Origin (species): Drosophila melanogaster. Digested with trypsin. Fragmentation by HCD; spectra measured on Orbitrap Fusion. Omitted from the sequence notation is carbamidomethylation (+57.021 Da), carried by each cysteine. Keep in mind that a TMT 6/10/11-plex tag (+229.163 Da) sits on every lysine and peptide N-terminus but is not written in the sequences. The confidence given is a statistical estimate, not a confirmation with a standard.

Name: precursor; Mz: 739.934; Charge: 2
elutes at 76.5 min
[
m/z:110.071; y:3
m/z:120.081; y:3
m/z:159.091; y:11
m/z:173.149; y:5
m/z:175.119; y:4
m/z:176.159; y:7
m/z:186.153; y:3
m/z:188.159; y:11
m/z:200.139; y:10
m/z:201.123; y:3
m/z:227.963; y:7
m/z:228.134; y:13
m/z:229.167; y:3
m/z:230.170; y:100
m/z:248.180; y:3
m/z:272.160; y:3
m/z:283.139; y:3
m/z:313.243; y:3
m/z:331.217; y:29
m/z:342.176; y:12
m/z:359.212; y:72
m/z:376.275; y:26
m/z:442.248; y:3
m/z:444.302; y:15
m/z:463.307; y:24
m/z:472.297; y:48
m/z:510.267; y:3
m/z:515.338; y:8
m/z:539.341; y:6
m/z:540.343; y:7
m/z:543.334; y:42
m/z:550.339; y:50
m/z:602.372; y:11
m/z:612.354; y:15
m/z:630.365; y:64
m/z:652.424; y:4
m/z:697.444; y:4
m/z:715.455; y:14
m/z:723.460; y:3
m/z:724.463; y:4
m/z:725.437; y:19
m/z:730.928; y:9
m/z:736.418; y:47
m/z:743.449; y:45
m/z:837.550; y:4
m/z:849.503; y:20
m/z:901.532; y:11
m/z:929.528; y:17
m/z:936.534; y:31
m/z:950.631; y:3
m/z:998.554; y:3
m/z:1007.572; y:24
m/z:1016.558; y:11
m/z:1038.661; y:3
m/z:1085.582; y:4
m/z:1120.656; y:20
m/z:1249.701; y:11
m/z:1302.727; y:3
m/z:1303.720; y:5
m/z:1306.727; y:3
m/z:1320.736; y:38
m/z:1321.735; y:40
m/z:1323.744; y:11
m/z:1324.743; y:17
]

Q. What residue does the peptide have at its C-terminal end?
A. Lysine, K.

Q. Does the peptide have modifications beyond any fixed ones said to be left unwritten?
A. None to report.

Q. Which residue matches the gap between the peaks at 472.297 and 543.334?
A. Spacing 71.037 -> alanine (A), residue mass 71.037.

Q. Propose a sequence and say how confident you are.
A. ELASLWSSK
Probability correct: 99%
Lower-ranked matches: none

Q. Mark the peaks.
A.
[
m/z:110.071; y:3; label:unassigned
m/z:120.081; y:3; label:unassigned
m/z:159.091; y:11; label:immonium W
m/z:173.149; y:5; label:unassigned
m/z:175.119; y:4; label:unassigned
m/z:176.159; y:7; label:unassigned
m/z:186.153; y:3; label:unassigned
m/z:188.159; y:11; label:unassigned
m/z:200.139; y:10; label:unassigned
m/z:201.123; y:3; label:int(SL)
m/z:227.963; y:7; label:unassigned
m/z:228.134; y:13; label:unassigned
m/z:229.167; y:3; label:unassigned
m/z:230.170; y:100; label:whole tag
m/z:248.180; y:3; label:unassigned
m/z:272.160; y:3; label:int(LAS)
m/z:283.139; y:3; label:unassigned
m/z:313.243; y:3; label:unassigned
m/z:331.217; y:29; label:a1
m/z:342.176; y:12; label:unassigned
m/z:359.212; y:72; label:b1
m/z:376.275; y:26; label:y1
m/z:442.248; y:3; label:unassigned
m/z:444.302; y:15; label:a2
m/z:463.307; y:24; label:y2
m/z:472.297; y:48; label:b2
m/z:510.267; y:3; label:unassigned
m/z:515.338; y:8; label:a3
m/z:539.341; y:6; label:unassigned
m/z:540.343; y:7; label:unassigned
m/z:543.334; y:42; label:b3
m/z:550.339; y:50; label:y3
m/z:602.372; y:11; label:a4
m/z:612.354; y:15; label:b4-H2O
m/z:630.365; y:64; label:b4
m/z:652.424; y:4; label:unassigned
m/z:697.444; y:4; label:unassigned
m/z:715.455; y:14; label:a5
m/z:723.460; y:3; label:unassigned
m/z:724.463; y:4; label:unassigned
m/z:725.437; y:19; label:b5-H2O
m/z:730.928; y:9; label:precursor-H2O++
m/z:736.418; y:47; label:y4
m/z:743.449; y:45; label:b5
m/z:837.550; y:4; label:unassigned
m/z:849.503; y:20; label:y5
m/z:901.532; y:11; label:a6
m/z:929.528; y:17; label:b6
m/z:936.534; y:31; label:y6
m/z:950.631; y:3; label:unassigned
m/z:998.554; y:3; label:b7-H2O
m/z:1007.572; y:24; label:y7
m/z:1016.558; y:11; label:b7
m/z:1038.661; y:3; label:unassigned
m/z:1085.582; y:4; label:b8-H2O
m/z:1120.656; y:20; label:y8
m/z:1249.701; y:11; label:unassigned
m/z:1302.727; y:3; label:unassigned
m/z:1303.720; y:5; label:unassigned
m/z:1306.727; y:3; label:unassigned
m/z:1320.736; y:38; label:unassigned
m/z:1321.735; y:40; label:unassigned
m/z:1323.744; y:11; label:unassigned
m/z:1324.743; y:17; label:unassigned
]

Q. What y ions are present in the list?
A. y1, y2, y3, y4, y5, y6, y7 and y8.

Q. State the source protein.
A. Leukotriene A(4) hydrolase (pepCG10602, Q9VJ39), residues 542 to 550 (not unique: other genes encoding it, 1).

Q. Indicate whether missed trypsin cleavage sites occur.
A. Missed sites: 0.

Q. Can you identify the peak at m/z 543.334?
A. That's b3 at m/z 543.334, in other words the first 3 residues (ELA), charge 1+.